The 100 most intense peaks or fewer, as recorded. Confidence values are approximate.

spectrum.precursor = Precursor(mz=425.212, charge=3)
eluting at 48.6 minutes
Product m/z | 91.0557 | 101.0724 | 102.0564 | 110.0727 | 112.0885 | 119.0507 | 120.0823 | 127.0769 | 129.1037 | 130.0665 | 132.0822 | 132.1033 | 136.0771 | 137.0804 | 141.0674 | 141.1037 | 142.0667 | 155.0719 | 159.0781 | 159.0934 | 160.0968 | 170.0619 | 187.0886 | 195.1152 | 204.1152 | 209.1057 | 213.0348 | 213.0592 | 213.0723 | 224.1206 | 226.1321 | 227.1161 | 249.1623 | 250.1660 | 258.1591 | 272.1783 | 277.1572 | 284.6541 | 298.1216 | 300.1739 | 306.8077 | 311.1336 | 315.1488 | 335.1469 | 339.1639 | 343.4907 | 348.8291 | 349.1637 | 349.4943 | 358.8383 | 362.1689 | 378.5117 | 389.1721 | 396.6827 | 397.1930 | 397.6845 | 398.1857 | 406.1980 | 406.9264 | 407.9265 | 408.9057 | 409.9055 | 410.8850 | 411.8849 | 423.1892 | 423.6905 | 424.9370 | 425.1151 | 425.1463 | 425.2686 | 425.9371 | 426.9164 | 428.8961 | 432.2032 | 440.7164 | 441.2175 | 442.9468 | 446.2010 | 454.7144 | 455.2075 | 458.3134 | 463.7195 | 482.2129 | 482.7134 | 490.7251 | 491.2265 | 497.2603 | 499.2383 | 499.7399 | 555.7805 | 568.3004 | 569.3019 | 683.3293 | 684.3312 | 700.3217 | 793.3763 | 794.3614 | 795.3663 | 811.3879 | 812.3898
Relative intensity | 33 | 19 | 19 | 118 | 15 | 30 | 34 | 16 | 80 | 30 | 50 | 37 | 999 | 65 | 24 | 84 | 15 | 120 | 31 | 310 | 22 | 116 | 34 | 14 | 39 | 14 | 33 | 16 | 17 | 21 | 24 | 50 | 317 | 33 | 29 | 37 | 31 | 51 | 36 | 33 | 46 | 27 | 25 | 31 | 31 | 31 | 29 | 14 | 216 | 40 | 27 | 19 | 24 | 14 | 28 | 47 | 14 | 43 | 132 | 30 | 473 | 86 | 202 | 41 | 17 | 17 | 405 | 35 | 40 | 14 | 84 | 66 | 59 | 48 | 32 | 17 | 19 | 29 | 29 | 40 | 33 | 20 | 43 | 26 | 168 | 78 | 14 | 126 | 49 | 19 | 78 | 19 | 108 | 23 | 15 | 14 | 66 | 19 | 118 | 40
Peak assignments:
227.12,y(2) +HA
568.30,y(5) +NRA
284.65,y(5)^2
683.33,y(6) +D
811.39,y(7) +Q
406.20,y(7)^2
499.24,y(8)^2 +W
555.78,y(9)^2 +L
277.16,b(2) +YL
209.11,y(2)-18
793.38,y(7)-18
794.36,y(7)-17
397.19,y(7)-18^2
397.68,y(7)-17^2
490.73,y(8)-17^2
249.16,a(2)
272.18,int LW-28
300.17,int LW
315.15,int WQ
101.07,Imm-Q
110.07,Imm-H
112.09,Imm-R-17
136.08,Imm-Y
159.09,Imm-W
137.08,Imm-Y+i
160.10,Imm-W+i
250.17,a(2)+i
398.19,y(7)-17^2+i
491.23,y(8)-17^2+i
499.74,y(8)^2+i
569.30,y(5)+i
684.33,y(6)+i
795.37,y(7)-17+i
812.39,y(7)+i
Proposed sequence: YLWQDNRAHA
Certainty: 0.99
Theoretical neutral mass: 1272.6000 Da
Backbone bonds with an ion: 6 of 9
Taxon: Homo sapiens
Measured neutral mass: 1272.614 Da
Order not shown by the fragments: N6-A8, H9-A10

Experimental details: Material from Homo sapiens was analysed. Experimental condition: strain: HAP1; material: cultured cells; extract: HLA class I immunopeptides (W6/32 immunoprecipitation). These are peptides measured without any protease digest. Fragmentation by HCD; spectra measured on Q Exactive HF.